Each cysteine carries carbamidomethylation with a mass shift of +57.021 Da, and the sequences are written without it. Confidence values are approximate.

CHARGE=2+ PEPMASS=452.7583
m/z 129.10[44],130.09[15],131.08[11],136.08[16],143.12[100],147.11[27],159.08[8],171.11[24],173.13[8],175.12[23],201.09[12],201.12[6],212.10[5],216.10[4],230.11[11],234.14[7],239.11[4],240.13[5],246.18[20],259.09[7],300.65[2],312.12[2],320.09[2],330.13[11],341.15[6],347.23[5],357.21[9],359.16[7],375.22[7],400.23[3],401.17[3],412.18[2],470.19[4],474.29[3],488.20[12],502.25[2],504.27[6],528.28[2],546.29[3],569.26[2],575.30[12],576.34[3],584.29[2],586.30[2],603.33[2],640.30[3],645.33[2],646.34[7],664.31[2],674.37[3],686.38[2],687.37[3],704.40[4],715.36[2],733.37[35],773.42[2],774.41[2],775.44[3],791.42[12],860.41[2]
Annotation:
ion	m/z
y1-H2O+	129.10
y1+	147.11
y1-NH3+	130.09
y7+	791.42
a2+	173.13
y2+	234.14
b2+	201.12
y3+	347.23
y6+	704.40
y6-NH3+	687.37
y5+	576.34
y7-H2O+	773.42
y6-H2O+	686.38
Plausible peptides: {"LSQTQLSK": "99%"}
Modified residues: none
Elemental formula: C38H69N11O14
Theoretical neutral mass: 903.5025 Da
Share of listed intensity explained: 25%
Bond coverage: 6 of 7
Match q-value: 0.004
Precursor neutral mass: 903.502 Da
Order taken from the database: T4-Q5

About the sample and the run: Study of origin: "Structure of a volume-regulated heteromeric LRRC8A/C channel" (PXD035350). Species listed for the study: Homo sapiens and Mus musculus. The digesting enzyme was trypsin. Data acquired on Orbitrap Exploris 480.